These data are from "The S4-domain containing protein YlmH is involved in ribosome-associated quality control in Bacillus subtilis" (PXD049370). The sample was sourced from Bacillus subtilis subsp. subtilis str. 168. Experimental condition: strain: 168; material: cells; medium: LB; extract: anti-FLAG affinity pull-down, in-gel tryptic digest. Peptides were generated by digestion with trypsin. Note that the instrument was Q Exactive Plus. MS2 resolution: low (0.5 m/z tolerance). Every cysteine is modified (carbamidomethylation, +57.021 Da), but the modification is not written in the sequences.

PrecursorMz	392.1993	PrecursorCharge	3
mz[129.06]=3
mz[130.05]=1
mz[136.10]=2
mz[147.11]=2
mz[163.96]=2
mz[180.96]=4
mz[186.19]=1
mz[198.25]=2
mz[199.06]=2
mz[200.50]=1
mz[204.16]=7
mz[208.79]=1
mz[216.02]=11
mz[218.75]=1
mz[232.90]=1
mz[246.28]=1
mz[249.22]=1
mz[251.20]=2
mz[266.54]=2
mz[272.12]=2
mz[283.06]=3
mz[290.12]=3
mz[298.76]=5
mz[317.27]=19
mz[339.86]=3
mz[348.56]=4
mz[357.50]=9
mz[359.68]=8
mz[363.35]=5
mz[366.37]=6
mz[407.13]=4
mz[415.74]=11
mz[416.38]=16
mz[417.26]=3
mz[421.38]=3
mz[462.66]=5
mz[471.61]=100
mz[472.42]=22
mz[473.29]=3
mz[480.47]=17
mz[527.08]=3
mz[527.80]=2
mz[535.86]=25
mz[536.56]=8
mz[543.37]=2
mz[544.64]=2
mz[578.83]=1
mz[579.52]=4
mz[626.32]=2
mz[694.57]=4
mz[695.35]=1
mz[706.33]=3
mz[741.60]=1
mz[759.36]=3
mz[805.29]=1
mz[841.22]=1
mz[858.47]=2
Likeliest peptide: SQQHDYVIGK (99%)
Chemical formula: C51H79N15O17 | Monoisotopic mass: 1173.5778 Da | Intensity explained: 53% | Cleavages seen: 5 of 9 | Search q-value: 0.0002 | Precursor neutral mass: 1173.576 Da | Order not fixed by the main ion series: S1-Q2, Q3-D5, G9-K10
Fragment matches:
- 136.10: Y immonium
- 199.06: b2-NH3
- 204.16: y2
- 216.02: b2
- 298.76: b5^2
- 317.27: y3
- 416.38: y4
- 417.26: y4 M+1
- 471.61: y8-H2O^2 or y8-NH3^2
- 480.47: y8^2
- 579.52: y5
- 759.36: b6
- 858.47: b7